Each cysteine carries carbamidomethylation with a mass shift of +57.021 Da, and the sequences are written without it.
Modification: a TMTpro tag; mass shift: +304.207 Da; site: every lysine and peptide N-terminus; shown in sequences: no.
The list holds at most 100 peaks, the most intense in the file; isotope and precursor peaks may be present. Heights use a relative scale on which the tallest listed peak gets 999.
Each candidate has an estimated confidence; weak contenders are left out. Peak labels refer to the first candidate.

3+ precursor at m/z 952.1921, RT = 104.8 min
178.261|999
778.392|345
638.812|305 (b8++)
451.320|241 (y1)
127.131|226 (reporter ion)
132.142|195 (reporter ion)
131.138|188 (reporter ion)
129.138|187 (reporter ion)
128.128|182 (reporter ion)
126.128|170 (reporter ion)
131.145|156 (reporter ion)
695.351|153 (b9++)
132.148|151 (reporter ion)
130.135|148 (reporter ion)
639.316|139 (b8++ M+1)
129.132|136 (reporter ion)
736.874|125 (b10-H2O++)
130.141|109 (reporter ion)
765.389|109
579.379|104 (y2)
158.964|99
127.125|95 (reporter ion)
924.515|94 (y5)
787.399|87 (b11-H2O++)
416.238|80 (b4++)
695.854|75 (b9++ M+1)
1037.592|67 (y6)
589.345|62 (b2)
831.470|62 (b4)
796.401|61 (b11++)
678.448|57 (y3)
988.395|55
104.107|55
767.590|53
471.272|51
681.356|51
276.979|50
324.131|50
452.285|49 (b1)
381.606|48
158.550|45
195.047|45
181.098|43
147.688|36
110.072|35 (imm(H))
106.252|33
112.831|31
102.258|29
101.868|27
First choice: FHIENTDDLTTLIIMDVQK
Confidence in the match: 99%
Other contenders: none found
Modified residues: only the fixed ones; Formula: C115[13C]14H210N26[15N]4O39S; Monoisotopic mass: 2853.5443 Da; Precursor error: +3.6 ppm; Matched intensity: 62%; Bonds covered: 11 of 18; Source protein: Titin (Ttn, A2ASS6); Order not fixed by the main ion series: I3-E4, N5-D8, M15-D16

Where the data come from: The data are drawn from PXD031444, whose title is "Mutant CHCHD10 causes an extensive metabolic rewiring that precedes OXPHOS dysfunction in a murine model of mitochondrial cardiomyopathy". The sample under study is from Mus musculus. Experimental condition: material: heart. Digested with trypsin. MS/MS on Orbitrap Fusion Lumos, fragmentation by HCD.